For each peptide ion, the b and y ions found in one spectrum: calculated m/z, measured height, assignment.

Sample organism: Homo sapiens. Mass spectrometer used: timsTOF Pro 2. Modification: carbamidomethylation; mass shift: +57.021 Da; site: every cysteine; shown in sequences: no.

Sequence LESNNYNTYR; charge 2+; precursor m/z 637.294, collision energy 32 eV
(243.134 51) <b2>
(338.182 52) <y2>
(439.230 82) <y3>
(553.273 100) <y4>
(558.252 25) <b5>
(716.336 32) <y5>
(721.315 45) <b6>
(830.379 30) <y6>
(936.406 25) <b8>
(944.422 42) <y7>
(1031.454 84) <y8>
(1160.497 49) <y9>

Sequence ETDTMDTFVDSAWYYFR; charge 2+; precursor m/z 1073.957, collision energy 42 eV
(322.187 87) <y2>
(485.251 63) <y3>
(578.213 78) <b5>
(648.314 100) <y4>
(693.240 12) <b6>
(794.287 65) <b7>
(834.393 15) <y5>
(905.430 30) <y6>
(941.356 55) <b8>
(992.462 27) <y7>
(1040.424 59) <b9>
(1107.489 54) <y8>
(1155.451 28) <b10>
(1206.558 35) <y9>
(1353.626 27) <y10>
(1499.599 32) <b13>

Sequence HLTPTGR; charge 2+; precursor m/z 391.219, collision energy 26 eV
(251.150 30) <b2>
(333.188 15) <y3>
(352.198 17) <b3>
(430.241 70) <y4>
(531.289 100) <y5>
(607.320 14) <b6>
(644.373 81) <y6>

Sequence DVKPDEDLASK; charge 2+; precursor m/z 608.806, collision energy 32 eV
(305.182 31) <y3>
(343.198 5) <b3>
(418.266 29) <y4>
(440.250 17) <b4>
(533.293 33) <y5>
(662.336 12) <y6>
(684.320 17) <b6>
(777.362 33) <y7>
(799.347 18) <b7>
(874.415 100) <y8>
(983.468 44) <b9>
(1002.510 12) <y9>

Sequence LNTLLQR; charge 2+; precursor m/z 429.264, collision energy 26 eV
(228.134 9) <b2>
(303.178 17) <y2>
(329.182 5) <b3>
(416.262 47) <y3>
(442.266 4) <b4>
(529.346 34) <y4>
(555.350 4) <b5>
(630.393 100) <y5>
(683.409 1) <b6>
(744.436 65) <y6>

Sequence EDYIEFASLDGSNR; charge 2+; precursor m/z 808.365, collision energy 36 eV
(245.077 20) <b2>
(289.162 17) <y2>
(376.194 17) <y3>
(408.140 73) <b3>
(433.215 38) <y4>
(521.224 33) <b4>
(548.242 59) <y5>
(650.267 28) <b5>
(661.326 39) <y6>
(748.358 100) <y7>
(797.335 33) <b6>
(819.396 86) <y8>
(868.372 32) <b7>
(955.404 14) <b8>
(966.464 67) <y9>
(1068.488 14) <b9>
(1095.506 85) <y10>
(1183.515 11) <b10>
(1208.591 21) <y11>
(1240.537 8) <b11>
(1371.654 7) <y12>

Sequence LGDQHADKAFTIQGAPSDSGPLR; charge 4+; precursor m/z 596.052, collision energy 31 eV
(276.132 15) <b5++>
(286.140 13) <b3>
(288.203 30) <y2>
(385.256 38) <y3>
(414.198 35) <b4>
(414.714 58) <y8++>
(442.277 38) <y4>
(529.309 57) <y5>
(551.257 30) <b5>
(592.788 42) <b11++>
(622.294 17) <b6>
(644.336 36) <y6>
(649.330 31) <b12++>
(649.839 19) <y13++>
(713.360 46) <b13++>
(731.368 57) <y7>
(737.321 29) <b7>
(741.870 52) <b14++>
(777.389 32) <b15++>
(828.421 100) <y8>
(865.416 10) <b8>
(936.453 15) <b9>
(956.480 16) <y10>
(1047.498 20) <b21++>
(1083.522 14) <b10>
(1084.538 28) <y11>
(1134.554 9) <y22++>
(1297.654 11) <b12>
(1298.670 23) <y13>

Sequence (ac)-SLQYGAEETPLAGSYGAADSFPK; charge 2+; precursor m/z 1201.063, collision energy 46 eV
(371.193 69) <b3>
(534.256 60) <b4>
(591.277 44) <b5>
(662.314 66) <b6>
(664.330 67) <y6>
(791.357 43) <b7>
(792.389 53) <y8>
(920.400 100) <b8>
(955.452 27) <y9>
(1021.447 49) <b9>
(1099.505 40) <y11>
(1231.584 55) <b11>
(1380.679 33) <y14>

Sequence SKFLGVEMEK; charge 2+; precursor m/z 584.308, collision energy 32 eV
(216.134 21) <b2>
(276.155 17) <y2>
(363.203 34) <b3>
(407.196 25) <y3>
(476.287 17) <b4>
(533.308 17) <b5>
(536.238 39) <y4>
(632.377 22) <b6>
(635.307 11) <y5>
(692.328 100) <y6>
(761.419 24) <b7>
(805.412 51) <y7>
(892.460 20) <b8>
(952.481 47) <y8>
(1021.502 14) <b9>
(1080.576 18) <y9>

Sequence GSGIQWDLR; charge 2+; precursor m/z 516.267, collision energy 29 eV
(288.203 8) <y2>
(315.166 5) <b4>
(403.230 14) <y3>
(443.225 6) <b5>
(589.309 35) <y4>
(629.304 4) <b6>
(717.368 100) <y5>
(830.452 4) <y6>
(857.415 3) <b8>
(887.473 9) <y7>

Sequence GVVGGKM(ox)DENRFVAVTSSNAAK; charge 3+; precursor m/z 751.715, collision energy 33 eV
(370.208 50) <b5>
(490.262 57) <y5>
(498.303 52) <b6>
(580.280 45) <b11++>
(645.339 49) <b7>
(678.342 50) <y7>
(682.868 81) <y13++>
(703.348 35) <b13++>
(738.867 56) <b14++>
(747.389 33) <y14++>
(760.366 36) <b8>
(777.410 47) <y8>
(804.902 64) <y15++>
(838.925 53) <b16++>
(848.447 44) <y9>
(878.420 37) <y16++>
(947.516 42) <y10>
(970.978 27) <y18++>
(982.978 69) <b19++>
(999.489 28) <y19++>
(1018.497 54) <b20++>
(1049.023 71) <y20++>
(1054.016 100) <b21++>

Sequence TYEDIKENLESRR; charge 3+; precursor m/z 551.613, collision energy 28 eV
(265.118 22) <b2>
(394.161 16) <b3>
(509.188 14) <b4>
(516.283 13) <y8++>
(547.295 5) <y4>
(553.772 5) <b9++>
(572.825 24) <y9++>
(622.272 6) <b5>
(630.339 17) <y10++>
(660.379 13) <y5>
(694.860 100) <y11++>
(739.860 15) <b12++>
(776.392 28) <y12++>
(879.409 9) <b7>